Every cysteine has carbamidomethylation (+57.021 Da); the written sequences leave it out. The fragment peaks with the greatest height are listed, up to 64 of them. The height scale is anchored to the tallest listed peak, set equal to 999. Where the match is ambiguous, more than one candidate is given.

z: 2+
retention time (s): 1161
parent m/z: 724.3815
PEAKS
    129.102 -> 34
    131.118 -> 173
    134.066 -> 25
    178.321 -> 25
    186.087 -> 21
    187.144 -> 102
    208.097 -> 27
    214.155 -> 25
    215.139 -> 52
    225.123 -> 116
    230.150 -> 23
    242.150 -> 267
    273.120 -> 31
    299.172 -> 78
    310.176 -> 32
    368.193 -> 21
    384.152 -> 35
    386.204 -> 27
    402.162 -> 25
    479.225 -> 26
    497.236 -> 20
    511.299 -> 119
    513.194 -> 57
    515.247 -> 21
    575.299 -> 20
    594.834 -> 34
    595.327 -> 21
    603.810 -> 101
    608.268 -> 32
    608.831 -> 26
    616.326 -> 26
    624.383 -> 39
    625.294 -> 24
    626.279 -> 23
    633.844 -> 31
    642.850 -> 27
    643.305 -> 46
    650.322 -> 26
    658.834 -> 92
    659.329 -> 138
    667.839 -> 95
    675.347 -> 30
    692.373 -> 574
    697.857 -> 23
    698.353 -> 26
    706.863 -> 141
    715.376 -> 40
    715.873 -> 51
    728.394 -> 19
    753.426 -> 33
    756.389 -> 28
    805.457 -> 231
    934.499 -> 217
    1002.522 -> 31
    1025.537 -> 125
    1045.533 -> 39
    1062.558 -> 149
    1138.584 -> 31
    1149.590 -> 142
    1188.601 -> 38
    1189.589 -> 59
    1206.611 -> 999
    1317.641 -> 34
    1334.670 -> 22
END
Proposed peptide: LQGSQELPREKY [confident]
Mods: none; Chemical formula: C63H102N18O21; Monoisotopic mass: 1446.7467 Da; Mass error: +1.2 ppm; Explained intensity: 77%; Residues whose order the peaks leave open: P8-E10
Labelled peaks:
310.176,y2+
692.373,y5+
805.457,y6+
934.499,y7+
1062.558,y8+
1149.590,y9+
575.299,y9++
1206.611,y10+
603.810,y10++
1334.670,y11+
667.839,y11++
242.150,b2+
299.172,b3+
386.204,b4+
643.305,b6+
756.389,b7+
1138.584,b10+
633.844,b11++
675.347,y5-NH3+
1045.533,y8-NH3+
1188.601,y10-H2O+
1189.589,y10-NH3+
1317.641,y11-NH3+
658.834,y11-H2O++
659.329,y11-NH3++
225.123,b2-NH3+
368.193,b4-H2O+
497.236,b5-NH3+
625.294,b6-H2O+
626.279,b6-NH3+
214.155,a2+
728.394,a7+
715.376,precursor-H2O++
715.873,precursor-NH3++
186.087,int(QG)
273.120,int(QGS)
402.162,int(GSQE)
511.299,int(PREK)

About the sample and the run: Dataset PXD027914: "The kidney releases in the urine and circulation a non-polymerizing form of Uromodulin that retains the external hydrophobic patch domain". Origin (species): Homo sapiens. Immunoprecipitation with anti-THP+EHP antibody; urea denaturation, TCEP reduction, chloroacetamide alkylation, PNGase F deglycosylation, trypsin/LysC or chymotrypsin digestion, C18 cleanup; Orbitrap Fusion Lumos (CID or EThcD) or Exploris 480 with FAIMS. The sample: method: Orbitrap Fusion Lumos, chymotrypsin digest, EThcD. The digest was prepared with chymotrypsin. Fragment ions were generated by HCD.